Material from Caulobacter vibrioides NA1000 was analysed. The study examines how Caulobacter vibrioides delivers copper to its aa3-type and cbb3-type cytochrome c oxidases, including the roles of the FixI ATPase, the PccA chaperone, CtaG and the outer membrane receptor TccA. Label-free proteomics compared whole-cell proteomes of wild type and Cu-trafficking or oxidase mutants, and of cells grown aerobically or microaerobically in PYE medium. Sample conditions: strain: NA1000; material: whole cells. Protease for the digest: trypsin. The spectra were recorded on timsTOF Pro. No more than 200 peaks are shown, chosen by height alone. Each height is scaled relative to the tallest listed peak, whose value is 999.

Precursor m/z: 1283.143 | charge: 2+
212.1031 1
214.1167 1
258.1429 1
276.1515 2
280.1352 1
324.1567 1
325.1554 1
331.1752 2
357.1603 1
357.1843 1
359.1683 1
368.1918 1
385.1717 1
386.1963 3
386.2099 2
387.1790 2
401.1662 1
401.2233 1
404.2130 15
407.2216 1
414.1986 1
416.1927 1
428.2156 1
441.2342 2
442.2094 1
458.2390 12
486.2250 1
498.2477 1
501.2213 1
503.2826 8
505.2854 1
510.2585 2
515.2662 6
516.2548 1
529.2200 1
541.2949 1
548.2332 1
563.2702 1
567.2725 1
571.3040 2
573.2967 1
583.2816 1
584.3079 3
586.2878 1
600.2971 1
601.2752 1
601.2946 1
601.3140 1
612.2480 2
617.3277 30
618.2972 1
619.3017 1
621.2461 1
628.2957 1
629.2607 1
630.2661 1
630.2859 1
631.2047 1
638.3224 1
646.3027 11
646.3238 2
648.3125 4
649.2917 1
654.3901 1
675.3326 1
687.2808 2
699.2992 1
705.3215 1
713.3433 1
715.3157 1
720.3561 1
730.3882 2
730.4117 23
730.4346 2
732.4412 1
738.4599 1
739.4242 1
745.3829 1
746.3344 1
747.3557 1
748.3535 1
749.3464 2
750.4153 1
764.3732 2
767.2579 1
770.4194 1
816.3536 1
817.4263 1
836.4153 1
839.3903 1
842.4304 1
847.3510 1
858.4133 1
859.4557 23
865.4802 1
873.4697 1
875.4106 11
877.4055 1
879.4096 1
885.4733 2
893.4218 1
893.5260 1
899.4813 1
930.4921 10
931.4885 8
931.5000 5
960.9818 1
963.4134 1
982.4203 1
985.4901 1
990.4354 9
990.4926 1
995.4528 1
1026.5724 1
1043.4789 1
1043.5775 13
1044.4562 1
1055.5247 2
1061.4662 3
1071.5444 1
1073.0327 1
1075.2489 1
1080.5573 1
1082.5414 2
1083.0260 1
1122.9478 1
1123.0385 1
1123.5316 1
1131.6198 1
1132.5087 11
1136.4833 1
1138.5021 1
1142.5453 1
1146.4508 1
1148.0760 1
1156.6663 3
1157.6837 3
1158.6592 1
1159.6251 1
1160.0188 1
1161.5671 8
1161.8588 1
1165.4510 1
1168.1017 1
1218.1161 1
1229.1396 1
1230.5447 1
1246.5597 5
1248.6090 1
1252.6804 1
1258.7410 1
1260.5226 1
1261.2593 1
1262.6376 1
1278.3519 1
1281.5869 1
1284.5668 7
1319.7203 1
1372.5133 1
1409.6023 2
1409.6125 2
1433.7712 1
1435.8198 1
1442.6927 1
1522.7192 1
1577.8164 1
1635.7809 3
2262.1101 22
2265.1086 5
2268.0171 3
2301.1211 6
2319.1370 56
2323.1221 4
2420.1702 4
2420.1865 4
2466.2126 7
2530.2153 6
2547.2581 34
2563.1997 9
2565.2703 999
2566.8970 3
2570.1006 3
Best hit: VFGPGGMTQDAANYLLAEINVQEK
Match confidence: 0.90
Mods: none | Molecular formula: C113H177N29O37S | Calculated monoisotopic mass: 2564.2581 Da | Share of listed intensity explained: 85% | Bond coverage: 21 of 23 | Source protein: TonB-dependent outer membrane receptor ChvT (chvT, A0A0H3CCA6) | Residues: 604-627 | Order taken from the database: Q22-K24
Peak labels: y2-18 258.14; b4 401.22; y3 404.21; b5 458.24; y4 503.28; b6 515.27; y5-17 600.30; y5 617.33; b7-18 628.30; b7 646.30; y6 730.41; b8 747.36; y7-17 842.43; y7 859.46; b9 875.41; y8 930.49; y8 M+1 931.49; y8 M+1 931.50; b10 990.44; y9 1043.58; b11-17 1044.46; b11 1061.47; y20^2 1083.03; y21-17^2 1123.04; y21-17^2 M+1 1123.53; b12 1132.51; y10 1156.67; b13 1246.56; y11 1319.72; b14 1409.61; y12 1433.77; b16 1635.78; y21 2262.11; y22-18 2301.12; y22 2319.14; y23 2466.21; p 2565.27